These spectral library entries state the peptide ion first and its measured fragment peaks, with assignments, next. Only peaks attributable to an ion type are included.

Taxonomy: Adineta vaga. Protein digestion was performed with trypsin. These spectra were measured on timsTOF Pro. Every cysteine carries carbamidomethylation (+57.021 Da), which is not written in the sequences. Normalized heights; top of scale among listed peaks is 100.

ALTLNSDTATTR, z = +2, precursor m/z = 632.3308
268.164 6 b3-H2O+
286.176 12 b3+
381.251 9 b4-H2O+
448.253 7 y4+
531.767 6 y10-NH3++
664.331 26 y6+
733.351 5 y7-H2O+
751.358 55 y7+
816.416 7 b8+
847.390 4 y8-H2O+
848.377 19 y8-NH3+
865.402 100 y8+
978.484 43 y9+
1062.510 11 y10-NH3+
1079.537 38 y10+
Probability: 99%

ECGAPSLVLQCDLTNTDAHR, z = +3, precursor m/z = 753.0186
272.068 3 b2-H2O+
290.080 2 b2+
298.177 3 int(PSL)
329.094 28 b3-H2O+
347.106 6 b3+
369.215 2 int(APSL)
400.127 10 b4-H2O+
418.138 8 b4+
498.246 5 y4+
599.297 4 y5+
601.766 6 y10++
638.386 4 int(PSLVLQ)
697.306 4 b7-H2O+
713.335 11 y6+
715.313 7 b7+
814.378 18 b8+
911.448 5 y16-H2O++
927.465 4 b9+
1042.487 4 y9+
1064.511 2 y19++
1202.519 9 y10+
1312.552 6 b12-H2O+
1330.583 3 b12+
1331.581 4 b12+ isotope
1443.668 13 b13+
1542.729 10 y13+
1655.806 9 y14+
1742.859 5 y15+
1821.882 10 y16-H2O+
1839.905 100 y16+
1910.934 3 y17+
1967.961 18 y18+
Probability: 99%